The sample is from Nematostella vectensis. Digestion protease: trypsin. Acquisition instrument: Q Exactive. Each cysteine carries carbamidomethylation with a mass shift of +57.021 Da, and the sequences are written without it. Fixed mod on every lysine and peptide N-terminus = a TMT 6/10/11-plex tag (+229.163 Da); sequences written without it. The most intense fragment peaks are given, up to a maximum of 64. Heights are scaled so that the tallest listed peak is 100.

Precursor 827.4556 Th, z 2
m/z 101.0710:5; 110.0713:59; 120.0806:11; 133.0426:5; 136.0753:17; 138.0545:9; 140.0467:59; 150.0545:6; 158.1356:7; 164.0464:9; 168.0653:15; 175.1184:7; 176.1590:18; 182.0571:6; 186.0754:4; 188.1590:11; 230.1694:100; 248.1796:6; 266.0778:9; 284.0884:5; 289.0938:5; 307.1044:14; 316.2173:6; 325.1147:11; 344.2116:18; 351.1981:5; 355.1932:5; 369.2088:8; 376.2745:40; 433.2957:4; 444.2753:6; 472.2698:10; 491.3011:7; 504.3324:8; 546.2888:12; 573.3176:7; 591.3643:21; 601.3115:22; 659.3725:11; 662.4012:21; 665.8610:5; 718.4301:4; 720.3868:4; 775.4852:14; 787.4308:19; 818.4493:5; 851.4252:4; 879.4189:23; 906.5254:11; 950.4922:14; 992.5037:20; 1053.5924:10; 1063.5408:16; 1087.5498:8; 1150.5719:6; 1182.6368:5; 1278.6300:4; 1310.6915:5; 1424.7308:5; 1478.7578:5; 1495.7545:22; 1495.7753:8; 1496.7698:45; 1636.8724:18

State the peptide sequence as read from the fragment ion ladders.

With a charge of 2+, the precursor at m/z 827.4556 amounts to 1652.897 Da as a neutral molecule.

Series: y; read from: C-terminus; start: water plus a proton (19.018):
y1 376.2745: +357.2567 = K(+229.16)
y2 504.3324: +128.0579 = Q
y3 591.3643: +87.0319 = S
y4 662.4012: +71.0369 = A
y5 775.4852: +113.0840 = L/I
y6 906.5254: +131.0402 = M
y7 1053.5924: +147.0670 = F
y8 1182.6368: +129.0444 = E
y9 1310.6915: +128.0547 = Q
Difference between MH+ and the last y ion: 343.21 = N with the terminal +229.16

The b ions, taken from the N-terminus, build up from a proton (1.007):
b1 344.2116: +343.2043 = N with the terminal +229.16
b2 472.2698: +128.0582 = Q
b3 601.3115: +129.0417 = E
b5 879.4189: +278.1074 = tentatively D + Y, or F + M, order unknown
b6 992.5037: +113.0848 = L/I
b7 1063.5408: +71.0371 = A
b8 1150.5719: +87.0311 = S
b9 1278.6300: +128.0581 = Q
Interval from the last b ion to the full peptide (MH+ less H2O): 357.26 = K(+229.16)

matched_peptide = NQEFMLASQK; calculated_mass = 1652.896 Da. The ladders do not distinguish L from I.

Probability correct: 99%
Matched peaks: y1 +K = 376.27, y2 +Q = 504.33, y3 +S = 591.36, y4 +A = 662.40, y5 +L = 775.49, y6 +M = 906.53, y7 +F = 1053.59, y8 +E = 1182.64, y9 +Q = 1310.69, b1 +N = 344.21, b2 +Q = 472.27, b3 +E = 601.31, b5 +FM = 879.42, b6 +L = 992.50, b7 +A = 1063.54, b8 +S = 1150.57, b9 +Q = 1278.63, a1 = 316.22, a2 = 444.28, a3 = 573.32, a5 = 851.43, precursor-H2O 2+ = 818.45, imm(Q) = 101.07, imm(F) = 120.08, cleaved tag = 230.17